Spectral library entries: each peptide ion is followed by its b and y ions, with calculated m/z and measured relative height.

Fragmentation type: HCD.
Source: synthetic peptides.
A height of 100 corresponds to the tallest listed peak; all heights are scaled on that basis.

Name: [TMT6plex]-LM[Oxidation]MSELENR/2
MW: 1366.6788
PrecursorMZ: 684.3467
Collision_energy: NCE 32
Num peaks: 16
175.119 43 y1
289.162 100 y2
343.254 39 b1
418.204 3 y3
490.290 9 b2
531.289 32 y4
621.330 7 b3
660.331 7 y5
708.362 5 b4
747.363 13 y6
837.405 26 b5
878.404 20 y7
950.489 14 b6
1025.439 10 y8
1079.531 25 b7
1193.574 9 b8

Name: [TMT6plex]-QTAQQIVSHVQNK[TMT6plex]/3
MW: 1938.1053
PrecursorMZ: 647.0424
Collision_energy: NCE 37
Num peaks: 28
358.229 14 b1
359.226 2 y4 2+
376.276 27 y1
427.756 20 y5 2+
459.276 18 b2
471.272 10 y6 2+
490.319 44 y2
520.806 4 y7 2+
530.314 46 b3
577.348 1 y8 2+
611.841 9 b9 2+
618.377 99 y3
658.372 51 b4
661.375 6 b10 2+
717.446 65 y4
725.404 4 b11 2+
740.925 1 y11 2+
782.426 2 b12 2+
786.431 100 b5
791.449 3 y12 2+
854.505 19 y5
899.515 41 b6
941.537 30 y6
998.583 26 b7
1040.605 13 y7
1085.615 26 b8
1153.689 3 y8
1222.674 1 b9

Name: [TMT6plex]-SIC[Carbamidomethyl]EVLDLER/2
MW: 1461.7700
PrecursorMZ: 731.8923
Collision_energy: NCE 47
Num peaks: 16
175.119 100 y1
304.162 10 y2
317.202 50 b1
417.246 71 y3
430.286 32 b2
532.273 7 y4
590.317 32 b3
645.357 4 y5
719.360 72 b4
744.425 8 y6
818.428 18 b5
873.468 3 y7
931.512 3 b6
1033.498 3 y8
1046.539 11 b7
1146.582 2 y9